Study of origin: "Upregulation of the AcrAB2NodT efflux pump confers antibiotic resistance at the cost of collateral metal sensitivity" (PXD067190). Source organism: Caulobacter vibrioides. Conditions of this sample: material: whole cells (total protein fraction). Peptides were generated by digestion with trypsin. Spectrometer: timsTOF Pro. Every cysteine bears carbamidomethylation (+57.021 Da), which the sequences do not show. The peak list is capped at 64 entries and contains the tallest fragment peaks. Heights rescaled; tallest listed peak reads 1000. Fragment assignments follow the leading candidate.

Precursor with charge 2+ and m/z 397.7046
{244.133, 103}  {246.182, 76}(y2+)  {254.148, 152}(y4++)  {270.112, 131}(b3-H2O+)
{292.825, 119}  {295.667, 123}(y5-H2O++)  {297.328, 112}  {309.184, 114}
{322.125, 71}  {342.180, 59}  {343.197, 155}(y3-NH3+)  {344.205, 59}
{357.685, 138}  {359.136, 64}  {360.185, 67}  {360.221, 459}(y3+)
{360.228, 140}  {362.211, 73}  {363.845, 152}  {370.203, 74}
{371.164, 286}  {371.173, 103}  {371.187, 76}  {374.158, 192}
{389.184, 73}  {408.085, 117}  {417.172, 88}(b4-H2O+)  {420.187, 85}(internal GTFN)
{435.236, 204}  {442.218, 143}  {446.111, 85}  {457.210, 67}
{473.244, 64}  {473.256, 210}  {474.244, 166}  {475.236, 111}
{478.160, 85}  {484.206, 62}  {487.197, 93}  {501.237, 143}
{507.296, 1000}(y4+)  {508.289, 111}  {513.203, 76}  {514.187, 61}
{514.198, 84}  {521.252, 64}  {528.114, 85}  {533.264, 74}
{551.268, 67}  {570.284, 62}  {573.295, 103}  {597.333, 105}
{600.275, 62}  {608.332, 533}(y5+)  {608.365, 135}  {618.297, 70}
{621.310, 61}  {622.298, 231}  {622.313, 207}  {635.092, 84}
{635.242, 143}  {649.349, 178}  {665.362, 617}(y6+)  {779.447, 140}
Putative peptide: EGTFNVK
Estimated probability: 0.98
Modified residues: none; Elemental formula: C35H55N9O12; Calculated mass: 793.3970 Da; Precursor mass error: -3.0 ppm; Intensity explained: 37%; Cleavages seen: 5 of 6; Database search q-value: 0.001; Source protein: TonB-dependent receptor (CC_0983, Q9A9J7); Protein's organism: Caulobacter vibrioides; Measured neutral mass: 793.395 Da